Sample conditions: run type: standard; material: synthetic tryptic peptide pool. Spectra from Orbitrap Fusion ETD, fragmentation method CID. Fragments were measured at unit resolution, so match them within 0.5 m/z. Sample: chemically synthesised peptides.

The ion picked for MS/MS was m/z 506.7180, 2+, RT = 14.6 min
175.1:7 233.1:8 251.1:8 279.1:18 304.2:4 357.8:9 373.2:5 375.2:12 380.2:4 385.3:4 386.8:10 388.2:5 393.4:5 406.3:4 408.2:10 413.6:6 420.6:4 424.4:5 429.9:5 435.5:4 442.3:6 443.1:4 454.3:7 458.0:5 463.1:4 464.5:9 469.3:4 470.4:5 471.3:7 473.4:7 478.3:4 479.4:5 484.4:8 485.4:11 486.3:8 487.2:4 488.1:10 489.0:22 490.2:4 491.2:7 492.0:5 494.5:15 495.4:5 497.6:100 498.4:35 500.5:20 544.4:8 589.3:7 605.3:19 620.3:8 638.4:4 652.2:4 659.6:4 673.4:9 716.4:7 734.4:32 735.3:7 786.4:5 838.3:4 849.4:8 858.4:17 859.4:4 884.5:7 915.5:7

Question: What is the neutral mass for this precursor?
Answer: Taking the proton mass 1.00728 off the m/z and then multiplying by 2 gives 1011.421 Da.

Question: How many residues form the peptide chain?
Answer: Its length is 8 residues.

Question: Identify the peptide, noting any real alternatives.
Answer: YDETEAER, probability 99%

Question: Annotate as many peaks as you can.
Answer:
y1 175.1
a2 251.1
b2 279.1
y2 304.2
y3 375.2
a3 380.2
b3 408.2
b4-H2O 491.2
precursor-H2O++ 497.6
y5 605.3
b5-H2O 620.3
y6-H2O 716.4
y6 734.4
y6 13C 735.3
b7 838.3
y7 849.4